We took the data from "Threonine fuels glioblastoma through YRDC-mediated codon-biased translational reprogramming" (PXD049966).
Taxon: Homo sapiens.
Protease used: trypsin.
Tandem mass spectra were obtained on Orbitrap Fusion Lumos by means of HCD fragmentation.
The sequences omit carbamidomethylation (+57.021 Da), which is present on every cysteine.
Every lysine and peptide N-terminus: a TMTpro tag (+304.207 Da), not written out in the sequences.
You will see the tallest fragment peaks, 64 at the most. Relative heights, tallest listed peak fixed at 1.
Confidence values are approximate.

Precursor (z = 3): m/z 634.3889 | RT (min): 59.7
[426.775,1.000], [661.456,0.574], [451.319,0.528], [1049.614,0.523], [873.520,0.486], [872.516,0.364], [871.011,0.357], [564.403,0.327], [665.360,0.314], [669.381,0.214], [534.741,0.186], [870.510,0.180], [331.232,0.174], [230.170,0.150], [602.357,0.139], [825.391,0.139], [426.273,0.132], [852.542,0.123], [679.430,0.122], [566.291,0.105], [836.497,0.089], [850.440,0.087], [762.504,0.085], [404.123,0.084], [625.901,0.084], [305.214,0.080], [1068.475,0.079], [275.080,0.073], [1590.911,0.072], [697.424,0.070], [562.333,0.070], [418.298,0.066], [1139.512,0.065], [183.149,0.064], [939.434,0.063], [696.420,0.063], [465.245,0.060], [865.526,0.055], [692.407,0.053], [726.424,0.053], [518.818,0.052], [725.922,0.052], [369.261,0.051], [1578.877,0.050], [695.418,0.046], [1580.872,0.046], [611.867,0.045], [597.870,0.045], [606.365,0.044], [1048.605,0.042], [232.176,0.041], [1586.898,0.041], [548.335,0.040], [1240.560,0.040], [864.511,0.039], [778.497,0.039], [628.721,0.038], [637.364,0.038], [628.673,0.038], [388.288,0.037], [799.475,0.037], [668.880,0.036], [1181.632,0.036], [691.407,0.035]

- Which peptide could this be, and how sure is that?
  KDPSSVDIK 0.99

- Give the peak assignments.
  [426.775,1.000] b2^2, [661.456,0.574] unknown, [451.319,0.528] y1, [1049.614,0.523] y7, [873.520,0.486] unknown, [872.516,0.364] unknown, [871.011,0.357] unknown, [564.403,0.327] y2, [665.360,0.314] unknown, [669.381,0.214] b7^2, [534.741,0.186] unknown, [870.510,0.180] unknown, [331.232,0.174] unknown, [230.170,0.150] unknown, [602.357,0.139] unknown, [825.391,0.139] unknown, [426.273,0.132] unknown, [852.542,0.123] b2, [679.430,0.122] y3, [566.291,0.105] unknown, [836.497,0.089] unknown, [850.440,0.087] unknown, [762.504,0.085] unknown, [404.123,0.084] unknown, [625.901,0.084] unknown, [305.214,0.080] cleaved tag, [1068.475,0.079] unknown, [275.080,0.073] unknown, [1590.911,0.072] unknown, [697.424,0.070] unknown, [562.333,0.070] b5^2, [418.298,0.066] unknown, [1139.512,0.065] unknown, [183.149,0.064] unknown, [939.434,0.063] unknown, [696.420,0.063] unknown, [465.245,0.060] unknown, [865.526,0.055] y5, [692.407,0.053] unknown, [726.424,0.053] b8^2 isotope, [518.818,0.052] b4^2, [725.922,0.052] b8^2, [369.261,0.051] b1^2, [1578.877,0.050] unknown, [695.418,0.046] unknown, [1580.872,0.046] unknown, [611.867,0.045] b6^2, [597.870,0.045] unknown, [606.365,0.044] unknown, [1048.605,0.042] unknown, [232.176,0.041] unknown, [1586.898,0.041] unknown, [548.335,0.040] unknown, [1240.560,0.040] unknown, [864.511,0.039] unknown, [778.497,0.039] y4, [628.721,0.038] unknown, [637.364,0.038] unknown, [628.673,0.038] unknown, [388.288,0.037] unknown, [799.475,0.037] unknown, [668.880,0.036] unknown, [1181.632,0.036] unknown, [691.407,0.035] unknown

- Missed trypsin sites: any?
  Total missed: 1 (after K1).

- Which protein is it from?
  Tyrosine-protein phosphatase non-receptor type 1 (PTPN1, P18031), residues 239 to 247.